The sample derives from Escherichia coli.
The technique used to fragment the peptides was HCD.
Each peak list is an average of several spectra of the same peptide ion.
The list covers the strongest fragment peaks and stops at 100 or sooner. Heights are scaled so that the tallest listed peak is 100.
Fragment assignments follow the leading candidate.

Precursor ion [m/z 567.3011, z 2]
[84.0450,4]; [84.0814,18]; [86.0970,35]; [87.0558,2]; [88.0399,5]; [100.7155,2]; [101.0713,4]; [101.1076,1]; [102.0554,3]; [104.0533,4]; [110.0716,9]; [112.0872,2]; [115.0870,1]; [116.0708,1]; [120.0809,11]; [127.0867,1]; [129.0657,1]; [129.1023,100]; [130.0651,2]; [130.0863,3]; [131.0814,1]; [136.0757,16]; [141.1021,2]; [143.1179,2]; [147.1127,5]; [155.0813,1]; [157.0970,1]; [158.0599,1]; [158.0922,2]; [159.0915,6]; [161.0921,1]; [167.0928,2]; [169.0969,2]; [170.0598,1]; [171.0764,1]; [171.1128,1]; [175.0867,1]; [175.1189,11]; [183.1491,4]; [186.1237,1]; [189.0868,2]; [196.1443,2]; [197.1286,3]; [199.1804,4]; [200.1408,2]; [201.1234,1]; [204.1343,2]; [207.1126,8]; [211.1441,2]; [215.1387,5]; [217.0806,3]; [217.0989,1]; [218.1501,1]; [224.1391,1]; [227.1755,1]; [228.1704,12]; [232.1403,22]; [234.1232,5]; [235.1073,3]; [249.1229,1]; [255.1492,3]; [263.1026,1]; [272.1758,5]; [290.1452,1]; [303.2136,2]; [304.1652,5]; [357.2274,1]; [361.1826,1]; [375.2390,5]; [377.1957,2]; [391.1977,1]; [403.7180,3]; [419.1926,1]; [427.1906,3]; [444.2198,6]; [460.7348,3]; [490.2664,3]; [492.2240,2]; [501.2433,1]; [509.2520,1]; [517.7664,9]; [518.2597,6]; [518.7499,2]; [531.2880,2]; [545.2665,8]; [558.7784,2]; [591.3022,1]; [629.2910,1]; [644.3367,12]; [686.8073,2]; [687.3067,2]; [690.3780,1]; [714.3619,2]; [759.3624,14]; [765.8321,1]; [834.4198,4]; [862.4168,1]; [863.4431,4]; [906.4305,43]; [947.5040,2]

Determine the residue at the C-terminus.
R = arginine.

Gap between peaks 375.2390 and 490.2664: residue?
With a residue mass of 115.0269, aspartate (D) matches the gap of 115.0274.

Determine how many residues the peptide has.
10 residues long.

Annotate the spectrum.
84.0814 (immonium K-NH3) | 88.0399 (immonium D) | 101.1076 (immonium K) | 112.0872 (immonium R-NH3) | 120.0809 (immonium F) | 158.0922 (y1-NH3+) | 175.1189 (y1+) | 211.1441 (b2-NH3+) | 228.1704 (b2+) | 232.1403 (y2+) | 357.2274 (b3-H2O+) | 375.2390 (b3+) | 391.1977 (internal KFD) | 427.1906 (y4-NH3+) | 444.2198 (y4+) | 490.2664 (b4+) | 509.2520 (y9-NH3++) | 517.7664 (y9++) | 518.2597 (y9++ M+1) | 545.2665 (y5+) | 644.3367 (y6+) | 690.3780 (b6+) | 759.3624 (y7+) | 906.4305 (y8+)

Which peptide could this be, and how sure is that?
VKFDVTPDGR, probability 0.99